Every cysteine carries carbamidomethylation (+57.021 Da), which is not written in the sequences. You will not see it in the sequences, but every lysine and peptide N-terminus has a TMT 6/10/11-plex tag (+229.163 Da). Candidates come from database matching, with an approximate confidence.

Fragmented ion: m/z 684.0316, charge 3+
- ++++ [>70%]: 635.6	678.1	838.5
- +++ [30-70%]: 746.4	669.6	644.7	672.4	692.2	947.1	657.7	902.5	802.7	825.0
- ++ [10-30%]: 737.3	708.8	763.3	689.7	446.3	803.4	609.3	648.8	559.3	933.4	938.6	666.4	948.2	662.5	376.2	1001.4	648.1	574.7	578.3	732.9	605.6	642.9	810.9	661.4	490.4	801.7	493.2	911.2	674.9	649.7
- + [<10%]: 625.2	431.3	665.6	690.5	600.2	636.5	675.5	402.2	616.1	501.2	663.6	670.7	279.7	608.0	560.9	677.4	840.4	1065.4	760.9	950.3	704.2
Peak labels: 279.7 is b3²⁺, 402.2 is b2, 446.3 is y4, 493.2 is b6²⁺, 559.3 is y5, 574.7 is b7²⁺ or y10-H2O²⁺, 625.2 is b8²⁺, 665.6 is y11²⁺, 672.4 is y6, 678.1 is parent-H2O³⁺, 689.7 is b9²⁺, 704.2 is b4-NH3, 746.4 is b10²⁺, 802.7 is b11²⁺, 825.0 is y13²⁺, 838.5 is b12²⁺, 902.5 is y8, 938.6 is b14²⁺, 1065.4 is y9
Possible peptides: {"GDRYYTYTELLAISR": "secure, 98%"}
PTMs: only the fixed ones
Calculated monoisotopic mass: 2049.0734 Da
Explained intensity: 38%
Bonds covered: 11 of 14
Protein: RIKEN cDNA 2410002F23 gene (2410002F23Rik, Q3TE80)
Protein positions: 14-28
Species: Mus musculus
Observed mass: 2049.073 Da
Order not fixed by the main ion series: G1-D2, Y5-T6, I13-S14

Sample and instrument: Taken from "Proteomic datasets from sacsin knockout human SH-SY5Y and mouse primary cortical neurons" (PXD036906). The origin of the sample is Mus musculus. Enzyme: trypsin. Method used for fragmentation: CID. Fragments were measured at unit resolution, so match them within 0.5 m/z.